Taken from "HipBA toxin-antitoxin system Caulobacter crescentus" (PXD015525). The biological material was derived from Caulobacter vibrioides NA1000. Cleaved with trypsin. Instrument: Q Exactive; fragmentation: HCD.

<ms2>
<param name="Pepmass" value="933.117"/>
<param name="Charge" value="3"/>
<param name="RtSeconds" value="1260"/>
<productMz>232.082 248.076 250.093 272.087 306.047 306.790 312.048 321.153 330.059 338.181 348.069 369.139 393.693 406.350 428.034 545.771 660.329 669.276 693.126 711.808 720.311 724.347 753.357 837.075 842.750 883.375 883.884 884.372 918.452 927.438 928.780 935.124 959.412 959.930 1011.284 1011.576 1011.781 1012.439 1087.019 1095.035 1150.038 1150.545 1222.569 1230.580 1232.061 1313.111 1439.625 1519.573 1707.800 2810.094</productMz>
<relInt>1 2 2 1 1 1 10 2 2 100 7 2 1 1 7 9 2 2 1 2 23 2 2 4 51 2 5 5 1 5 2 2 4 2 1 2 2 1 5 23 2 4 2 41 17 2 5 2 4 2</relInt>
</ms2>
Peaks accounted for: 338.181 [y2 +YR], 545.771 [y9²⁺], 724.347 [y12²⁺ +ELD], 842.750 [y22³⁺], 272.087 [b3 +(+27.99)-GAD], 369.139 [b4 +P], 1707.800 [b16], 1230.580 [b23²⁺], 321.153 [y2-NH3], 1150.038 [y20-NH3²⁺], 927.438 [prec-NH3³⁺], 1150.545 [y20-NH3²⁺ isotope]
Proposed peptides:
- (+27.99)-GADPIGNGQLNREELDRAQANPDYR | less likely
Observed mass: 2796.329 Da